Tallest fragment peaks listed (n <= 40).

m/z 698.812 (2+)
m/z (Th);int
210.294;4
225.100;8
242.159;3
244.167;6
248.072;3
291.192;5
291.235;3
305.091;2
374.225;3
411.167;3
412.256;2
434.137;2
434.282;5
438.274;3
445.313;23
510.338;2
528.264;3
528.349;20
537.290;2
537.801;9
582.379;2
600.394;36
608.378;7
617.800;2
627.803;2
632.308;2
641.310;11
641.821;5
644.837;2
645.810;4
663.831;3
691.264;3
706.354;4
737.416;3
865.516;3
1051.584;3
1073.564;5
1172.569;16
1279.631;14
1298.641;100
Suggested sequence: C(+57.02)SGEKEPVVS(+79.97)PK
Confidence: very likely, 90%
Elemental formula: C55H94N15O23PS; Theoretical neutral mass: 1395.6105 Da; Bonds covered: 6 of 11; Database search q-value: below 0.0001; Organism: Homo sapiens; Residues the ladder does not order: C1-S2, K5-E6, P7-V9, P11-K12
Fragment matches: y2 = 244.167, b2 = 248.072, b3 = 305.091, y3 = 411.167, y4-H3PO4 = 412.256, b4 = 434.137, y6-H3PO4 = 608.378, y6 = 706.354, y8-H3PO4 = 865.516, y10-H3PO4 = 1051.584

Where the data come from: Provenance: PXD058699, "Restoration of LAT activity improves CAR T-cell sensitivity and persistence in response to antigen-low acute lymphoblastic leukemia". Origin (species): Homo sapiens. Protease used: trypsin. These spectra were measured on Q Exactive HF-X. Processing: isotope clusters collapsed and converted to charge 1; other peaks left as measured.